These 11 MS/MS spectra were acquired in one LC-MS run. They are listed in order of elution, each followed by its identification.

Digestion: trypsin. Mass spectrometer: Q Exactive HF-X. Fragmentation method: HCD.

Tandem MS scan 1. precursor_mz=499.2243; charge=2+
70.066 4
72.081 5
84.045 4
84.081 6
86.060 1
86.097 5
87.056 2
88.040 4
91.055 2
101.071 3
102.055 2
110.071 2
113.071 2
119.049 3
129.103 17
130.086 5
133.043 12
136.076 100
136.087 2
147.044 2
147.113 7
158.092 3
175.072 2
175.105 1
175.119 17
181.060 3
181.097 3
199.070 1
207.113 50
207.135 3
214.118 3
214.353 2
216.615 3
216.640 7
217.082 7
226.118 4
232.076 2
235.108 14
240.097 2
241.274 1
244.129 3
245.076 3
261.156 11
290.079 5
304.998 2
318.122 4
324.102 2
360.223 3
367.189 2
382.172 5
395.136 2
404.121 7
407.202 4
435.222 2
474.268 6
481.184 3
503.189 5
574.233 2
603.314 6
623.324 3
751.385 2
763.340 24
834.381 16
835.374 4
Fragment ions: {"y1": 147.113, "y2": 261.156, "y3": 360.223, "y4": 474.268, "y5": 603.314, "y6": 763.340, "y6 2+": 382.172, "y7": 834.381, "b2": 235.108, "b3": 395.136, "y1-H2O": 129.103, "y1-NH3": 130.086, "y2-NH3": 244.129, "a2": 207.113, "int. NV": 214.118, "int. AC(cam)": 232.076, "int. C(cam)E": 290.079, "int. C(cam)EN": 404.121, "int. C(cam)ENV": 503.189, "immonium V": 72.081, "immonium E-H2O": 84.045, "immonium K-NH3": 84.081, "immonium N": 87.056, "immonium E": 102.055, "immonium C(cam)": 133.043, "immonium Y": 136.076}
Assignment: YAC(cam)ENVNK [firm, 99%]
Elemental formula: C41H64N12O15S | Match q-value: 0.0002

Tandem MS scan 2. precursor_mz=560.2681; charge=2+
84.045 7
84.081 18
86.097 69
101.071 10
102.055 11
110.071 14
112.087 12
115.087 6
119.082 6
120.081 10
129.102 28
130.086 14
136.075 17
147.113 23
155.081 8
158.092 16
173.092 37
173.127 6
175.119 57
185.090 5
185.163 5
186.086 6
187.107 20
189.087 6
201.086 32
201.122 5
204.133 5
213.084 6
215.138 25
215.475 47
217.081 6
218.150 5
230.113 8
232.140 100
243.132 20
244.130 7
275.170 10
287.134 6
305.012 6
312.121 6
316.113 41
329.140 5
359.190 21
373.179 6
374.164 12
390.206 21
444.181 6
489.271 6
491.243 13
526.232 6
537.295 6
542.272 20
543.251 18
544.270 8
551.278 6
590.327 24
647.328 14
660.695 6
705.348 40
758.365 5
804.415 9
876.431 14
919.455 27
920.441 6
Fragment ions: {"y1": 175.119, "y3": 390.206, "y4": 489.271, "y5": 590.327, "y6": 705.348, "y7": 804.415, "y8": 919.455, "b2": 201.086, "b3": 316.113, "y1-NH3": 158.092, "y3-NH3": 373.179, "a2": 173.092, "immonium E-H2O": 84.045, "immonium Q": 101.071, "immonium E": 102.055, "immonium R-NH3": 112.087}
Assignment: AEDVDTVSQR [firm, 99%]
Elemental formula: C44H74N14O20 | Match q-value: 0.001

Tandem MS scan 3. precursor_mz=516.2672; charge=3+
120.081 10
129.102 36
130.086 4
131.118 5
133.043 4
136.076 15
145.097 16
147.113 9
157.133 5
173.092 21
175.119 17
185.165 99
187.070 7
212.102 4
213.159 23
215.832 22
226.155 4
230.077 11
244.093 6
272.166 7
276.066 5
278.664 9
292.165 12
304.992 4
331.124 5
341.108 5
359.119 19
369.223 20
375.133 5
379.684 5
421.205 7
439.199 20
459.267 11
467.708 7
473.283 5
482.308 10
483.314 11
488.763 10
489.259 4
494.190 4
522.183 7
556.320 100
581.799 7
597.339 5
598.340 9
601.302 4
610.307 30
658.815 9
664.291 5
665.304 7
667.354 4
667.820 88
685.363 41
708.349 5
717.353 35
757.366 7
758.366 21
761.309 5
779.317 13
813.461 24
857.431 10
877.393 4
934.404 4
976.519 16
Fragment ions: {"y1": 175.119, "y5": 459.267, "y6": 556.320, "y6 2+": 278.664, "y7": 685.363, "y8": 813.461, "y9": 976.519, "y9 2+": 488.763, "y11 2+": 581.799, "y12 2+": 610.307, "y13 2+": 667.820, "y14 2+": 717.353, "b2": 213.159, "y7-H2O": 667.354, "y12-H2O 2+": 601.302, "y13-H2O 2+": 658.815, "y14-H2O 2+": 708.349, "a2": 185.165, "int. GE": 187.070, "int. PGG": 212.102, "int. DGG": 230.077, "int. GGE": 244.093, "int. YK": 292.165, "int. DGGE": 359.119, "int. EYK": 421.205, "immonium Y": 136.076}
Assignment: IVDGGEYKEPGGGIR [firm, 99%]
Elemental formula: C67H107N19O23 | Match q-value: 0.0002

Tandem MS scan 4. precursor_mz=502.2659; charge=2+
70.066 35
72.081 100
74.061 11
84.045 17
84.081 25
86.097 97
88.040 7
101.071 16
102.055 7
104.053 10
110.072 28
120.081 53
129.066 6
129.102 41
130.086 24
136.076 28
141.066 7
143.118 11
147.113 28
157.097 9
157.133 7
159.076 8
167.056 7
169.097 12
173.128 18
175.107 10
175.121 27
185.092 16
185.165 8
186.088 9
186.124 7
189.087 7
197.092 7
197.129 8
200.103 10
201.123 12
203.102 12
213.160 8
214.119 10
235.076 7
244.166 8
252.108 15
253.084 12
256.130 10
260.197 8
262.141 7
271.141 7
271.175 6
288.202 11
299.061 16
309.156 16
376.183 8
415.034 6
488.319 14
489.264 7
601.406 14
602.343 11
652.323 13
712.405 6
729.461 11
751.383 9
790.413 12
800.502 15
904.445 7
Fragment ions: {"y1": 147.113, "y2": 262.141, "y3": 376.183, "y4": 489.264, "y5": 602.343, "y7": 790.413, "y8": 904.445, "b2": 214.119, "b3": 271.141, "y1-H2O": 129.102, "y1-NH3": 130.086, "b2-NH3": 197.092, "a2": 186.124, "immonium V": 72.081, "immonium K-NH3": 84.081, "immonium L/I": 86.097, "immonium D": 88.040, "immonium M": 104.053}
Assignment: VNGMLLNDK [firm, 99%]
Elemental formula: C42H74N12O14S | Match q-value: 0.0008

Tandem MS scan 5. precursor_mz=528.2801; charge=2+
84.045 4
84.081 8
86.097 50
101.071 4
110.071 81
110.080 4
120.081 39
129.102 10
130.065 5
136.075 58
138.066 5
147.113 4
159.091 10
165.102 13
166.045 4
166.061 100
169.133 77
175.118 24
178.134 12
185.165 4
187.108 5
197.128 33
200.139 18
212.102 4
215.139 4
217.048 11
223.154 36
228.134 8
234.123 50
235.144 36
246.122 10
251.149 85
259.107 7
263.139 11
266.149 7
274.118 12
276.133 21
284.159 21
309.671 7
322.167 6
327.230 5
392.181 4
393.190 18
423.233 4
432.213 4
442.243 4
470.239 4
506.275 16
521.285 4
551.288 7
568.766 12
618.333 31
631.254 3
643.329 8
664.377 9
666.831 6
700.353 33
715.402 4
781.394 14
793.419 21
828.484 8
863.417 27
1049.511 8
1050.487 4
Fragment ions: {"y1": 175.118, "y3": 423.233, "y4": 551.288, "y5": 664.377, "y6": 793.419, "b2": 263.139, "b3": 392.181, "a2": 235.144, "immonium E-H2O": 84.045, "immonium L/I": 86.097, "immonium Q": 101.071, "immonium F": 120.081, "immonium Y": 136.075}
Assignment: YVEIQFTR [firm, 98%]
Elemental formula: C49H74N12O14 | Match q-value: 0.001

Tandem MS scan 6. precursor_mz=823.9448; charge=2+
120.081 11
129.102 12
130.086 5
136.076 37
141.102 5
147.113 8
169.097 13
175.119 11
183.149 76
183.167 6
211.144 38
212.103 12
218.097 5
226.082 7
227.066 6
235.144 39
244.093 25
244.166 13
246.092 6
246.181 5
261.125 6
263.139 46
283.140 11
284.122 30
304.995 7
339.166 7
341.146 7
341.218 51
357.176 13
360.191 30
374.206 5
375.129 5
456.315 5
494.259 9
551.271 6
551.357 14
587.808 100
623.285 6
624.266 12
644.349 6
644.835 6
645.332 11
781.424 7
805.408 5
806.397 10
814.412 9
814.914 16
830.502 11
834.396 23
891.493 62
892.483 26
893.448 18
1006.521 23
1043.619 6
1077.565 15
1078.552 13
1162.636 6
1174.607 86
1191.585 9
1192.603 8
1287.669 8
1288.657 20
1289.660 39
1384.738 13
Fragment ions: {"y1": 147.113, "y2": 244.166, "y3": 341.218, "y5": 551.357, "y8": 891.493, "y9": 1006.521, "y10": 1077.565, "y11": 1174.607, "y11 2+": 587.808, "y12 2+": 644.349, "y13": 1384.738, "b2": 263.139, "b3": 360.191, "y1-H2O": 129.102, "y1-NH3": 130.086, "b12-H2O": 1288.657, "a2": 235.144, "int. PA-CO": 141.102, "int. PA": 169.097, "int. PL-CO": 183.149, "int. PL": 211.144, "int. PN": 212.103, "int. NE-H2O": 226.082, "int. NE": 244.093, "int. YP": 261.125, "int. PAD": 284.122, "int. PNE": 341.146, "int. YPL": 374.206, "int. PLPAD": 494.259, "int. PADPNE": 624.266, "immonium Y": 136.076}
Assignment: VYPLPADPNEPLPPK [firm, 99%]
Elemental formula: C78H119N17O22 | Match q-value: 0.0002

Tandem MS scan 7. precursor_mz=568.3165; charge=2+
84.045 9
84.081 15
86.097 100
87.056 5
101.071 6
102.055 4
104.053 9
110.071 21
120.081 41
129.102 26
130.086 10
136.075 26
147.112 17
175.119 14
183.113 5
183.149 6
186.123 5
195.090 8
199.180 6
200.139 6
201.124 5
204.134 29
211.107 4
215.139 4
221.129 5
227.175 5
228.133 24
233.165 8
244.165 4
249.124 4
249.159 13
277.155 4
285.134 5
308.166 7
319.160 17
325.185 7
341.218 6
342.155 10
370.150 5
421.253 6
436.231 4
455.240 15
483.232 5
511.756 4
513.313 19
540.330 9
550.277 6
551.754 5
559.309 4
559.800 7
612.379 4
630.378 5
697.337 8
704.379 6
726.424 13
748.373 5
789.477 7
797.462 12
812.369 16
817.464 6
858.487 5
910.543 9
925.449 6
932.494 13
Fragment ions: {"y1": 147.112, "y2": 204.134, "y3": 319.160, "b7": 817.464, "b8": 932.494, "y1-H2O": 129.102, "y1-NH3": 130.086, "y2-H2O": 186.123, "y6-NH3 2+": 308.166, "precursor-H2O 2+": 559.309, "precursor-NH3 2+": 559.800, "immonium K-NH3": 84.081, "immonium L/I": 86.097, "immonium M": 104.053}
Assignment: KMIMVITDGK [good, 90%]
Elemental formula: C49H90N12O14S2 | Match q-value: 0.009

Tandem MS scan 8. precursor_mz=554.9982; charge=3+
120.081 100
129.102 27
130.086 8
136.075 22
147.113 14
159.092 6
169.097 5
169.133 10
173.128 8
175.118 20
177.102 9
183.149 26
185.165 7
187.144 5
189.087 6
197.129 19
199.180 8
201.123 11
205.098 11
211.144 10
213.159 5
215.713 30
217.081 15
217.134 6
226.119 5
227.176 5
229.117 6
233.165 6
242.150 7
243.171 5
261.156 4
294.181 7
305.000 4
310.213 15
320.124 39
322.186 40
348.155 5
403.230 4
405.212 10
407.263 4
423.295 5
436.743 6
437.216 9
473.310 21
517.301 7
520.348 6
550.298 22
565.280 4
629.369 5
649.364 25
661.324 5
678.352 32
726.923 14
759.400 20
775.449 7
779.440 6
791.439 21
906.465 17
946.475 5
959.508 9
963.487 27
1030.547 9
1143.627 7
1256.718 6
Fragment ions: {"y1": 147.113, "y4": 473.310, "y7": 759.400, "y8 2+": 436.743, "y9": 959.508, "y10": 1030.547, "y11": 1143.627, "y12": 1256.718, "y14 2+": 726.923, "y15 2+": 775.449, "y15 3+": 517.301, "b2": 211.144, "b4": 407.263, "b5": 520.348, "y1-H2O": 129.102, "y1-NH3": 130.086, "a2": 183.149}
Assignment: LPPVILASLGNDPTKK [firm, 99%]
Elemental formula: C76H131N19O22 | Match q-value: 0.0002
Looks chimeric with: FGDLQLDFR [z=2] - y1 175.118, b2 205.098, b3 320.124, y2 322.186, y3 437.216, y4 550.298, y5 678.352, y6 791.439, y7 906.465, y8 963.487

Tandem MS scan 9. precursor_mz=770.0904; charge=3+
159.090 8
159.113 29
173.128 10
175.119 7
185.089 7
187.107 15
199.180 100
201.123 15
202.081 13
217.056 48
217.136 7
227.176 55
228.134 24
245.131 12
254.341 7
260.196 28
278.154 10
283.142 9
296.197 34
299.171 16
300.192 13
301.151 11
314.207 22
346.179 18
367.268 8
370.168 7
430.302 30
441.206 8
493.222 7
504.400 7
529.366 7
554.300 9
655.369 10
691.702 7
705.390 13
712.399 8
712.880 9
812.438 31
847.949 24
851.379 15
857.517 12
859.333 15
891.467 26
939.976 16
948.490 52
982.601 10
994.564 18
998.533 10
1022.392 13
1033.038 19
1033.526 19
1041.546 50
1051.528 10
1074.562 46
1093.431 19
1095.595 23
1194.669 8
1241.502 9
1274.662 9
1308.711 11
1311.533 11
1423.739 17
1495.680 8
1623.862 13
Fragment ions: {"y2": 260.196, "y4": 430.302, "y5": 529.366, "y8": 857.517, "y9": 994.564, "y10": 1095.595, "y11": 1194.669, "y12": 1308.711, "y13": 1423.739, "y15": 1623.862, "y15 2+": 812.438, "y16 2+": 847.949, "y17 2+": 891.467, "y18 2+": 948.490, "y20 2+": 1041.546, "b2": 227.176, "b3": 314.207, "b18 2+": 939.976, "y20-NH3 2+": 1033.038, "b3-H2O": 296.197, "a2": 199.180, "int. SV-CO": 159.113, "int. LS-CO": 173.128, "int. SV": 187.107, "int. LS": 201.123, "int. NS": 202.081, "int. AVG": 228.134, "int. QAV": 299.171, "int. LSV": 300.192, "int. SVN": 301.151}
Assignment: ILSVNSASLDNVTHEQAVGILK [firm, 99%]
Elemental formula: C100H170N28O34 | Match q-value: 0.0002

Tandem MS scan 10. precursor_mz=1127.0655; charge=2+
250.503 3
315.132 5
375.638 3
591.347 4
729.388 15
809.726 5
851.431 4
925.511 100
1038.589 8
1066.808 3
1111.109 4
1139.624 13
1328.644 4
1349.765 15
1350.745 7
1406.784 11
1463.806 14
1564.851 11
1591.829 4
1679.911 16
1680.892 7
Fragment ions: {"y7": 729.388, "y9": 925.511, "y10": 1038.589, "y11": 1139.624, "y13": 1349.765, "y14": 1406.784, "y15": 1463.806, "y16": 1564.851, "y17": 1679.911, "b3": 315.132}
Assignment: GQEC(cam)VDTGGPITIPVGPETLGR [good, 90%]
Elemental formula: C95H157N27O34S | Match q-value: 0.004

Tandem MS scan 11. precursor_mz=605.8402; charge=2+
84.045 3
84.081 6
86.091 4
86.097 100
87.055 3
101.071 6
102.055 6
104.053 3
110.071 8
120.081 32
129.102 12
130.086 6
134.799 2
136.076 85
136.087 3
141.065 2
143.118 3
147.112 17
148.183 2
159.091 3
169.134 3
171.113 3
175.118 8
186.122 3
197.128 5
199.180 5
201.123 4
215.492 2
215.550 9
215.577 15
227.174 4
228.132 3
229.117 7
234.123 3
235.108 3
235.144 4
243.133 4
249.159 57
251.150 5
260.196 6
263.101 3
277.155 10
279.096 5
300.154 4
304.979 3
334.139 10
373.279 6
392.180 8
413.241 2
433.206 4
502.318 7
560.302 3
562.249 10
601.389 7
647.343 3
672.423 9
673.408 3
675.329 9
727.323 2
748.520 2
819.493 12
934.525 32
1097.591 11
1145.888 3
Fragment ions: {"y1": 147.112, "y2": 260.196, "y3": 373.279, "y4": 502.318, "y5": 601.389, "y6": 672.423, "y7": 819.493, "y8": 934.525, "y9": 1097.591, "b2": 277.155, "b3": 392.180, "y1-H2O": 129.102, "y1-NH3": 130.086, "a2": 249.159, "int. AV-CO": 143.118, "int. AV": 171.113, "int. LI-CO": 199.180, "int. VE-CO": 201.123, "int. LI": 227.174, "int. VE": 229.117, "int. DF-CO": 235.108, "int. EL": 243.133, "int. DF": 263.101, "int. YD": 279.096, "int. AVE": 300.154, "int. DFA": 334.139, "int. DFAV": 433.206, "immonium E-H2O": 84.045, "immonium K-NH3": 84.081, "immonium L/I": 86.097, "immonium E": 102.055, "immonium F": 120.081, "immonium Y": 136.076}
Assignment: LYDFAVELIK [firm, 99%]
Elemental formula: C59H91N11O16 | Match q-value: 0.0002